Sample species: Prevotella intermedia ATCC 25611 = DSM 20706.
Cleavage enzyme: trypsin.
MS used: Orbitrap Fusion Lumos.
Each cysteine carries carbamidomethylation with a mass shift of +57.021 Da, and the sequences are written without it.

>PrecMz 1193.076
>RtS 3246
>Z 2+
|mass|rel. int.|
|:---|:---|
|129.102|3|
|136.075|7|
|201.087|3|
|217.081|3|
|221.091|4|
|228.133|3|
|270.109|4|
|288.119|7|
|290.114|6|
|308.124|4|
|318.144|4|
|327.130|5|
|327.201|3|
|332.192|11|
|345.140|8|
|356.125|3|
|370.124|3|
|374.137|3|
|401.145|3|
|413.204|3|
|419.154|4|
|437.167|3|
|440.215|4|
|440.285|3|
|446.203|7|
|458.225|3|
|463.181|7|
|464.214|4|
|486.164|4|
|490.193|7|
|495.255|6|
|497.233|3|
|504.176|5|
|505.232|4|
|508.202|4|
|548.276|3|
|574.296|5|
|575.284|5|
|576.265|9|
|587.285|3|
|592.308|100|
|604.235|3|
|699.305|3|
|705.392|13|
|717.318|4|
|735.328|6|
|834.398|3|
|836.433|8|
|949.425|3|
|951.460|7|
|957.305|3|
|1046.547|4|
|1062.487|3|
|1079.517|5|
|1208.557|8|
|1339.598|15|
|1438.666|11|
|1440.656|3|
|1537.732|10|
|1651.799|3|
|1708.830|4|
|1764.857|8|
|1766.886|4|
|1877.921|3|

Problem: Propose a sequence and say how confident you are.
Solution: YGSEALGGIVVMEQDMLPYGQK
Estimated confidence: 99%

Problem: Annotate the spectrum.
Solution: y1-H2O at 129.102, immonium Y at 136.075, internal EA at 201.087, internal SE at 217.081, b2 at 221.091, internal LGG at 228.133, internal SEA-H2O at 270.109, internal SEA at 288.119, b3-H2O at 290.114, b3 at 308.124, internal PYG at 318.144, internal GGIV at 327.201, y3 at 332.192, internal GSEA at 345.140, b4-H2O at 419.154, b4 at 437.167, internal PYGQ at 446.203, b5-H2O at 490.193, y4 at 495.255, internal MEQD at 504.176, b5 at 508.202, y5-NH3 at 575.284, y5 at 592.308, y6 at 705.392, b8-H2O at 717.318, b8 at 735.328, y7 at 836.433, y8 at 951.460, b11 at 1046.547, y9-NH3 at 1062.487, y9 at 1079.517, y10 at 1208.557, y11 at 1339.598, y12 at 1438.666, y13 at 1537.732, y16 at 1764.857

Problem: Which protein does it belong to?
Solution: TonB-dependent receptor (CTM50_08075, A0A2D3NC41), residues 152 to 173; number of other genes with the same peptide: 11.

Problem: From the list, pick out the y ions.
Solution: y3, y4, y5, y6, y7, y8, y9, y10, y11, y12, y13 and y16.

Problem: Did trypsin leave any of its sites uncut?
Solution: None.

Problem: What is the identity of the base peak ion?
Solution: m/z 592.308 is assigned as y5, that is, the last 5 residues (PYGQK), charge 1+.